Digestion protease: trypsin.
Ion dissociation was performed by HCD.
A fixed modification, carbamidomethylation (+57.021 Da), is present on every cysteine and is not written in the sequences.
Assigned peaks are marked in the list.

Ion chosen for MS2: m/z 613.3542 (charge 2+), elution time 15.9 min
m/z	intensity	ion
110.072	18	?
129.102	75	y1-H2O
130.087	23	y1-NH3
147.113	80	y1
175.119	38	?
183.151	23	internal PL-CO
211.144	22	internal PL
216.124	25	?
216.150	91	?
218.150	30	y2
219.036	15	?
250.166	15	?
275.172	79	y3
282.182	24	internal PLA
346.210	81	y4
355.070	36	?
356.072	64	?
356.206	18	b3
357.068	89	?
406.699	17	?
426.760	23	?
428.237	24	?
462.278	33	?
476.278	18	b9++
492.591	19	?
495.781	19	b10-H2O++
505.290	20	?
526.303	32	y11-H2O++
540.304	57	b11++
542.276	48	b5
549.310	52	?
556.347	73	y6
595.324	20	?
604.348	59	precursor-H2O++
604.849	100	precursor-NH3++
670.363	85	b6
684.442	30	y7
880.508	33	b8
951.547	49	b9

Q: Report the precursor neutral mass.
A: Using (m/z − 1.00728) × 2, the mass is 1224.694 Da.

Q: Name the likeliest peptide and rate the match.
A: {"RAQGEKPLAGAK": "high"}

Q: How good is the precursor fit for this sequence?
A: Error 0.0 ppm vs. calculated m/z 613.3542.